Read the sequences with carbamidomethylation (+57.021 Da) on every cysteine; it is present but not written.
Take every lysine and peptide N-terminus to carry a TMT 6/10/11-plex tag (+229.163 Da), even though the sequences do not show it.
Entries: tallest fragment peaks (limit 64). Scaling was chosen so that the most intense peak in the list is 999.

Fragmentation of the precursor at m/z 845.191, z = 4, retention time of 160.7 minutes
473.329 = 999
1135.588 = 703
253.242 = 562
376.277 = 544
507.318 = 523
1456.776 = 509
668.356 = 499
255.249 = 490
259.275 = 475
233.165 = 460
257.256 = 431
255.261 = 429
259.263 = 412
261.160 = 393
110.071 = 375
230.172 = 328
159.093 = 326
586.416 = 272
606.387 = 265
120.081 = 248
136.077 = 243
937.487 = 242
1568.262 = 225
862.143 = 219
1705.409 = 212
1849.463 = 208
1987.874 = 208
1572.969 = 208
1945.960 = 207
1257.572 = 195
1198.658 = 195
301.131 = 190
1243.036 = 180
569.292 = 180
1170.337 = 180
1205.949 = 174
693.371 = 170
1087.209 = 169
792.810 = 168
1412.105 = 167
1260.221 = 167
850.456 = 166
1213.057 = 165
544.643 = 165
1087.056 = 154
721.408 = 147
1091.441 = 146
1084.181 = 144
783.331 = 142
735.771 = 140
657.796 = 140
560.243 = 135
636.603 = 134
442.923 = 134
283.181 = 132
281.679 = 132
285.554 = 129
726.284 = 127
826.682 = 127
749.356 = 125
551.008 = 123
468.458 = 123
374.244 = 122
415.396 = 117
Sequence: DHSVPEGLAHIALWNQAMLQSEDVMK
How sure: fairly confident, 90%
Modified residues: only the fixed ones | Chemical formula: C143[13C]8H239N37[15N]2O44S2 | Calculated mass: 3376.7314 Da | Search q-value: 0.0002 | Order not shown by the fragments: D1-S3, P5-A9, H10-I11, L13-Q20
What each peak is:
immonium H: 110.07
immonium W: 159.09
tag ion: 230.17
y1+: 376.28
y2+: 507.32
b3+: 569.29
y3+: 606.39
b4+: 668.36
b11++: 693.37
y4+: 721.41
y5+: 850.46
y6+: 937.49
b9+: 1135.59
b12+: 1456.78

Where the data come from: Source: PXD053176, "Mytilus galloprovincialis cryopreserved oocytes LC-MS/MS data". The specimen is from Mytilus galloprovincialis. Sample details: material: oocytes; multiplexed conditions: seawater control, DMSO 1.5 M, ethylene glycol 1.5 M, each cryoprotectant with flash freezing or monitored slow freezing; fraction: 6. Enzyme used for proteolysis: trypsin. Instrument for these spectra: LTQ Orbitrap Elite.